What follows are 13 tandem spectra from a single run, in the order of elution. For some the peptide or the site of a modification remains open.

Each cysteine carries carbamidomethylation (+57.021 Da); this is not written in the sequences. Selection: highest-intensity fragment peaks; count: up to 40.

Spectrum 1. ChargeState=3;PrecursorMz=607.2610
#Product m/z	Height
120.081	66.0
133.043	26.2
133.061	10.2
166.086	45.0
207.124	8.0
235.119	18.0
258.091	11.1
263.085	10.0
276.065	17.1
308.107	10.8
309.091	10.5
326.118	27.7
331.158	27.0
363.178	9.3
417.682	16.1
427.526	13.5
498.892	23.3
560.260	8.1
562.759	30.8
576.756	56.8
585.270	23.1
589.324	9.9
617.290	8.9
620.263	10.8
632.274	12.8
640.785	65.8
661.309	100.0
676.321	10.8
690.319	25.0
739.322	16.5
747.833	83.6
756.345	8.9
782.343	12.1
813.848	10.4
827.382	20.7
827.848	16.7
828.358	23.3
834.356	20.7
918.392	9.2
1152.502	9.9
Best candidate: TCKRDPCPHQVDCF [99%]
Precursor error: +0.6 ppm
Order taken from the database: T1-D5, P6-C7, P8-H9
Annotated peaks: 166.086 y1 +F, 326.118 y2 +C, 661.309 b5, 331.158 b5++, 918.392 b7 +PC, 1152.502 b9 +PH, 576.756 b9++, 640.785 b10++ +Q, 690.319 b11++ +V, 747.833 b12++ +D, 827.848 b13++ +C, 308.107 y2-H2O, 632.274 b10-NH3++, 739.322 b12-NH3++, 207.124 internal PH-CO, 235.119 internal PH, 258.091 internal PC, 276.065 internal DC, 363.178 internal PHQ, 560.260 internal CKRD, 620.263 internal PCPHQ, 120.081 F immonium, 133.043 C(cam) immonium

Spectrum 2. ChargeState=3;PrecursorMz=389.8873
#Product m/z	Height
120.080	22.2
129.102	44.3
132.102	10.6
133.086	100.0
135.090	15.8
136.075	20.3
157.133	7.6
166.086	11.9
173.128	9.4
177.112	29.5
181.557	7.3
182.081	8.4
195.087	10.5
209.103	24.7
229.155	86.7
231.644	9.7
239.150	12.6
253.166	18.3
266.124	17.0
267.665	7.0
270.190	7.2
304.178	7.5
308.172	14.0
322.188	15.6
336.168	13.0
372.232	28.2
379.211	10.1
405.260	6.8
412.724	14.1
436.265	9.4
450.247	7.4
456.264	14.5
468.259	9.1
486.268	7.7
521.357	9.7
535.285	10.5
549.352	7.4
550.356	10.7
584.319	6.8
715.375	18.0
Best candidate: VRETTAGHLAL [90%]
Precursor error: -0.6 ppm
Order taken from the database: V1-T4, T5-G7, H8-A10
Annotated peaks: 132.102 y1 +L, 486.268 b4, 715.375 b7 +TAG, 239.150 b2-NH3, 120.080 b2-NH3++, 468.259 b4-H2O

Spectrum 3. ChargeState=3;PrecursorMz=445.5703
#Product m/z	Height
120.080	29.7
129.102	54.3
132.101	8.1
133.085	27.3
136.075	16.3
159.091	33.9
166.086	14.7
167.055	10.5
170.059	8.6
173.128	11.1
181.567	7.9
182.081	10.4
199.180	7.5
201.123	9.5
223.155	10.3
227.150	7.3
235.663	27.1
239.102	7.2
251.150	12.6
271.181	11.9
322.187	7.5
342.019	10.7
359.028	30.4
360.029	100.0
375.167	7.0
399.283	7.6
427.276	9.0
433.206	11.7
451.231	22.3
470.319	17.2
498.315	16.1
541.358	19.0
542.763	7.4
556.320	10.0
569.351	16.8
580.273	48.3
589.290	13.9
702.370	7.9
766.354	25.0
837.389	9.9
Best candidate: RKAAAAWEERF [99%]
Precursor error: -0.0 ppm
Order taken from the database: R1-A4
Annotated peaks: 166.086 y1 +F, 322.187 y2 +R, 451.231 y3 +E, 580.273 y4 +E, 766.354 y5 +W, 837.389 y6 +A, 427.276 b4, 498.315 b5 +A, 569.351 b6 +A, 375.167 y5-NH3++, 399.283 a4, 470.319 a5, 541.358 a6, 120.080 F immonium, 159.091 W immonium

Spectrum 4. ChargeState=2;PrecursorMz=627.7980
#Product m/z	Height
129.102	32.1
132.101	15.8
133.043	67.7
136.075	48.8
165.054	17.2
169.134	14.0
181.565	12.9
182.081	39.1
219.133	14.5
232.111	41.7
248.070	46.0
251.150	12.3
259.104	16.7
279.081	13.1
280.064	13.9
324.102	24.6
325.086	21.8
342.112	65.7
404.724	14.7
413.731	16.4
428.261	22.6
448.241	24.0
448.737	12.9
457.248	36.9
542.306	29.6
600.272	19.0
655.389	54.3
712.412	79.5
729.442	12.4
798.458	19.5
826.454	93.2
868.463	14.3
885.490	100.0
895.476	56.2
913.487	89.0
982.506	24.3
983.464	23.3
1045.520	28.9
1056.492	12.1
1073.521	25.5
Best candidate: TGIRNLGNSCY [99%]
Precursor error: -0.7 ppm
Order taken from the database: T1-R4
Annotated peaks: 182.081 y1 +Y, 342.112 y2 +C, 428.261 b4, 542.306 b5 +N, 655.389 b6 +L, 712.412 b7 +G, 826.454 b8 +N, 413.731 b8++, 913.487 b9 +S, 457.248 b9++, 1073.521 b10 +C, 324.102 y2-H2O, 404.724 b8-H2O++, 895.476 b9-H2O, 448.241 b9-H2O++, 448.737 b9-NH3++, 1056.492 b10-NH3, 798.458 a8, 885.490 a9, 1045.520 a10, 248.070 internal SC, 259.104 internal GNS, 133.043 C(cam) immonium, 136.075 Y immonium

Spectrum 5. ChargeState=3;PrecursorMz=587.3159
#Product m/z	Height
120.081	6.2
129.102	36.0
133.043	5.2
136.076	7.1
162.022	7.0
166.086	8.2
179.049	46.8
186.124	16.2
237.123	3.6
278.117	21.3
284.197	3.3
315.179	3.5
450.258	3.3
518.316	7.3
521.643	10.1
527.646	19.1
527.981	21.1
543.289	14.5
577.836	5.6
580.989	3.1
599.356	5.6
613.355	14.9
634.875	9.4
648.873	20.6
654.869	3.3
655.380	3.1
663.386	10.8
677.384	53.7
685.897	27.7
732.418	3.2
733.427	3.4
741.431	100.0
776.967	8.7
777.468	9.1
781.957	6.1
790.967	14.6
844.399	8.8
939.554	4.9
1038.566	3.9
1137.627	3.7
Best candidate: VKDLARPGEITQSQAF [60%]
Annotated peaks: 166.086 y1 +F, 237.123 y2 +A, 654.869 b12++, 120.081 F immonium

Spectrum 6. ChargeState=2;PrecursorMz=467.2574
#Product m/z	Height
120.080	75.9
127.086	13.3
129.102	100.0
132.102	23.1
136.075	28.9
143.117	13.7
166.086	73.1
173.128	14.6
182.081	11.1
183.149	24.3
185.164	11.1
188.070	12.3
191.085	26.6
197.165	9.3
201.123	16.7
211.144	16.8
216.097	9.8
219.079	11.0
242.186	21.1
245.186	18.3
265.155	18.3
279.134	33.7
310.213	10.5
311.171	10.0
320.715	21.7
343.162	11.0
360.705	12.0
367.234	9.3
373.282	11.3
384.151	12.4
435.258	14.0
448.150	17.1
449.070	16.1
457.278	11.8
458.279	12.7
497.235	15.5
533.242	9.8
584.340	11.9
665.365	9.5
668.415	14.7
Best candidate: M(ox)ANDLKLL [90%]
Precursor error: +0.2 ppm
Order taken from the database: M1-A2, N3-D4
Annotated peaks: 132.102 y1 +L, 245.186 y2 +L, 373.282 y3 +K, 219.079 b2 +M(ox)A, 448.150 b4 +ND, 384.151 b4-CH4SO, 497.235 b5-CH4SO, 191.085 a2, 435.258 precursor-CH4SO++

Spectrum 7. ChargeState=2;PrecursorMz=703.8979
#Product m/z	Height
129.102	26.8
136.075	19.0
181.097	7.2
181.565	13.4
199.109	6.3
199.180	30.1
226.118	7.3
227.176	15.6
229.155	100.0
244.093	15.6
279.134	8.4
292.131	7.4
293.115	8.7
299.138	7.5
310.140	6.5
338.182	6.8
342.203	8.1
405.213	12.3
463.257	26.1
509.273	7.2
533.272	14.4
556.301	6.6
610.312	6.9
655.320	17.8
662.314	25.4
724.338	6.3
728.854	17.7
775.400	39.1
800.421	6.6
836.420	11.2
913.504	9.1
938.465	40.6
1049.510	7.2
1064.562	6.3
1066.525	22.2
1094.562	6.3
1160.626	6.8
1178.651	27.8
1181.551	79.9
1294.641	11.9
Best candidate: IKTPPGVSAPTEPL [60%]
Annotated peaks: 229.155 y2 +PL, 556.301 y5 +PTE, 1064.562 y11, 1178.651 b12, 1160.626 b12-H2O, 509.273 internal PPGVSA

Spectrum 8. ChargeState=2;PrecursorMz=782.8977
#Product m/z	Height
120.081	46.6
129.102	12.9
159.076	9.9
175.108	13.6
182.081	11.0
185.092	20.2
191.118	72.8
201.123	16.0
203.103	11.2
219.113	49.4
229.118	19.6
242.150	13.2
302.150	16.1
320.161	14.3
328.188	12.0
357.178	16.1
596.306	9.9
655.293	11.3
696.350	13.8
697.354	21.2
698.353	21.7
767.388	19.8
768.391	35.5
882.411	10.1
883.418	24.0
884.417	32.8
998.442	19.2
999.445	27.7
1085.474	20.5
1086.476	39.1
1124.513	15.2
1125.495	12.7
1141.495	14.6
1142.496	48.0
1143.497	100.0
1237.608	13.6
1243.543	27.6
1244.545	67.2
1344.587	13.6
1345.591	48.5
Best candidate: DLVIIREQTEGEY [65%]
Annotated peaks: 182.081 y1 +Y, 1124.513 y9, 1237.608 y10 +I, 229.118 b2 +DL, 328.188 b3 +V, 201.123 a2
Probable co-eluting peptide: AFTTGSDDATCRLF [z=2] - 219.113 b2, 320.161 b3, 696.350 y5, 767.388 y6, 882.411 y7, 1141.495 y10

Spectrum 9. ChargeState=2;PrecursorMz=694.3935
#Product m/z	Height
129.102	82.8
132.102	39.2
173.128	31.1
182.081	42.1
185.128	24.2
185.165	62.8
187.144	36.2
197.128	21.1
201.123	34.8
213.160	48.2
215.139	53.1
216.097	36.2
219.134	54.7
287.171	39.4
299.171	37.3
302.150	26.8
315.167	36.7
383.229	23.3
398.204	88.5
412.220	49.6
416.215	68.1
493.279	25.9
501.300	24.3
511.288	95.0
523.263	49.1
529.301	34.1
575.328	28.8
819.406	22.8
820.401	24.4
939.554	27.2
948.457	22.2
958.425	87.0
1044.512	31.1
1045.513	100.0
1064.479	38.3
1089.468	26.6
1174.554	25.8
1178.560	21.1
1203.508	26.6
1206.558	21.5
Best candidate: LKVNQIGSVTESL [55%]; or LKVNQIGSVTESI [35%]
Mass alone cannot separate the I and L versions.
Annotated peaks for the leading candidate: 132.102 y1 +L, 219.134 y2 +S, 939.554 b9, 201.123 y2-H2O

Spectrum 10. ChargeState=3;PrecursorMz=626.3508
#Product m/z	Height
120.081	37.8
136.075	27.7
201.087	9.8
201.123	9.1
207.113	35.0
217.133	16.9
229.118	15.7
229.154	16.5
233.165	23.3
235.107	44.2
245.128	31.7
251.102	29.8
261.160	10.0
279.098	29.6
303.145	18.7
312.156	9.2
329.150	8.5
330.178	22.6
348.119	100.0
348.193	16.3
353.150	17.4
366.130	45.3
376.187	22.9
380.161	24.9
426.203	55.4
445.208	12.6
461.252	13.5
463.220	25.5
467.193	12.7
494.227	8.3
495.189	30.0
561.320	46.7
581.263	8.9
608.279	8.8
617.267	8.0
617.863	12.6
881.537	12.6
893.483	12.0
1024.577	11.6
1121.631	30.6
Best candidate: EALDTILPPTRPTDKPL [90%]
Precursor error: -0.0 ppm
Order taken from the database: E1-A2, L3-I6, P9-K15, P16-L17
Annotated peaks: 229.154 y2 +PL, 1024.577 y9, 1121.631 y10 +P, 561.320 y10++, 617.863 y11++ +L, 201.087 b2 +EA

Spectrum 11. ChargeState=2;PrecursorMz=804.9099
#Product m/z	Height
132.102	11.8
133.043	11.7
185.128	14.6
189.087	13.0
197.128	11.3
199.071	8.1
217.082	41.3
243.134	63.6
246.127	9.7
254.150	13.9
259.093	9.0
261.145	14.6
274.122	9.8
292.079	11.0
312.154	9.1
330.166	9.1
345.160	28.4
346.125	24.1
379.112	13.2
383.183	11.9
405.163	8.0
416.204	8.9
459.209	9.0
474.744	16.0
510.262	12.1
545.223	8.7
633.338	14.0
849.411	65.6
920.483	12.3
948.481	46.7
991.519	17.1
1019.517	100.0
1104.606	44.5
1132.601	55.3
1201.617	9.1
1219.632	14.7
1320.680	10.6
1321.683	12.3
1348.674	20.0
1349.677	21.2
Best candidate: RAYLESEVAISEEL [99%]
Precursor error: +0.6 ppm
Order taken from the database: R1-E5, S6-E7
Annotated peaks: 132.102 y1 +L, 261.145 y2 +E, 633.338 b5, 849.411 b7 +SE, 948.481 b8 +V, 474.744 b8++, 1019.517 b9 +A, 510.262 b9++, 1132.601 b10 +I, 1219.632 b11 +S, 1348.674 b12 +E, 243.134 y2-H2O, 459.209 y4-H2O, 416.204 b7-H2O++, 1201.617 b11-H2O, 920.483 a8, 991.519 a9, 1104.606 a10, 1320.680 a12, 185.128 internal AI, 189.087 internal ES-CO, 199.071 internal ES-H2O, 217.082 internal ES, 259.093 internal EE, 312.154 internal LES-H2O, 330.166 internal LES, 346.125 internal ESE, 1321.683 a12 13C, 1349.677 b12 13C

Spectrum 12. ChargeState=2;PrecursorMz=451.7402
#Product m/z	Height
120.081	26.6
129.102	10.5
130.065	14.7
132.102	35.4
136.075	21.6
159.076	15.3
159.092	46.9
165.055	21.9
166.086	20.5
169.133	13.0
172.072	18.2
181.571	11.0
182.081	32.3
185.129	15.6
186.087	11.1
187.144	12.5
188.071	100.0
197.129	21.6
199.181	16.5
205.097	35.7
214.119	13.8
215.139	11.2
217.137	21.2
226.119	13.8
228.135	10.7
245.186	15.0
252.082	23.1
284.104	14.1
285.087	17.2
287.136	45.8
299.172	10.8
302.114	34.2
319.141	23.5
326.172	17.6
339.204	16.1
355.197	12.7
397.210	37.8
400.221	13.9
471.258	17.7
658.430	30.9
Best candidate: TGQLALNW [99%]
Precursor error: +0.1 ppm
Order taken from the database: T1-G2
Annotated peaks: 205.097 y1 +W, 319.141 y2 +N, 159.076 b2 +TG, 287.136 b3 +Q, 400.221 b4 +L, 471.258 b5 +A, 302.114 y2-NH3, 299.172 internal GQL, 159.092 W immonium

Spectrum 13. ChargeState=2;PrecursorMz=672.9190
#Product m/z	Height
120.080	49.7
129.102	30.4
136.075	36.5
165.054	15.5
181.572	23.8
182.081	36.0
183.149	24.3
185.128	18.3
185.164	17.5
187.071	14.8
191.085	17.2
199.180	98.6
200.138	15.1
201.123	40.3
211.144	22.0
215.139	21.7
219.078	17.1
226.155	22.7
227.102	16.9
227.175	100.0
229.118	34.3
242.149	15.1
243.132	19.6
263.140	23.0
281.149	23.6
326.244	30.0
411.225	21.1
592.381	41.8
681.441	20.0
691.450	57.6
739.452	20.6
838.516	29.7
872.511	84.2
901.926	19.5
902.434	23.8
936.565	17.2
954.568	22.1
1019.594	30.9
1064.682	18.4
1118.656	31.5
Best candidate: LIVFPKLGPVVY [90%]
Precursor error: +1.3 ppm
Order taken from the database: P5-V10
Annotated peaks: 182.081 y1 +Y, 281.149 y2 +V, 872.511 y8, 1019.594 y9 +F, 1118.656 y10 +V, 227.175 b2 +LI, 326.244 b3 +V, 1064.682 b10, 263.140 y2-H2O, 681.441 b6-NH3, 199.180 a2, 226.155 internal PK, 592.381 internal PKLGPV, 120.080 F immonium, 136.075 Y immonium

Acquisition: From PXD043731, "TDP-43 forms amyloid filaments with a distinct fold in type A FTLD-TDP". The sample material stems from Homo sapiens. The digesting enzyme was chymotrypsin. Instrument and fragmentation method: Orbitrap Eclipse, HCD.